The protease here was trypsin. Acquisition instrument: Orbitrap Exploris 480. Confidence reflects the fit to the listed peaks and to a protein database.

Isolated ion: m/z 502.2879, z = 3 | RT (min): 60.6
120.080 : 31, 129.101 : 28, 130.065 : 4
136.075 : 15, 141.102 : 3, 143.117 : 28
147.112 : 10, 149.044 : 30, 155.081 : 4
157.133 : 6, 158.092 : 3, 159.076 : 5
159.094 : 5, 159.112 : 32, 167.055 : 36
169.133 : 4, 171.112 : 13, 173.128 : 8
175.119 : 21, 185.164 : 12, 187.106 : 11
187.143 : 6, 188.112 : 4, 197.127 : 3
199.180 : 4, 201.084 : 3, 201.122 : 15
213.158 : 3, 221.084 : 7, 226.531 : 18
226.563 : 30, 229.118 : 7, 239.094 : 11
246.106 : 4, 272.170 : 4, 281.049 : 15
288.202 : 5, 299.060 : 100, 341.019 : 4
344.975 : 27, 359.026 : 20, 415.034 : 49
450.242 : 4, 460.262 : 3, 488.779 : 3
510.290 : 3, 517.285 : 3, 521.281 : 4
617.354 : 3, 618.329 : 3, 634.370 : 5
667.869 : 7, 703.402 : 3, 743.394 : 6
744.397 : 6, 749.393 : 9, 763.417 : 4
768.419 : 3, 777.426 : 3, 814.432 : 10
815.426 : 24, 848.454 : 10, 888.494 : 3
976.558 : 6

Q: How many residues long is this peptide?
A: 14 residues.

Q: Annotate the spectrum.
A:
* 120.080 = imm(F)
* 143.117 = a2
* 175.119 = y1
* 171.112 = b2
* 848.454 = y7
* 749.393 = y6
* 667.869 = y12++
* 976.558 = y8
* 634.370 = y5
* 450.242 = y3
* 521.281 = y4
* 488.779 = y8++
* 617.354 = y11++
* 158.092 = y1-NH3

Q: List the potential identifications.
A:
  AVTGSLKVDLAQFR, 0.99

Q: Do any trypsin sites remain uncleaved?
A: Missed cleavages: 1; C-terminal to K7.

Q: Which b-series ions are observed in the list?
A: b2.

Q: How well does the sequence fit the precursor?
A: The deviation from the calculated m/z of 502.2876 is +0.6 ppm.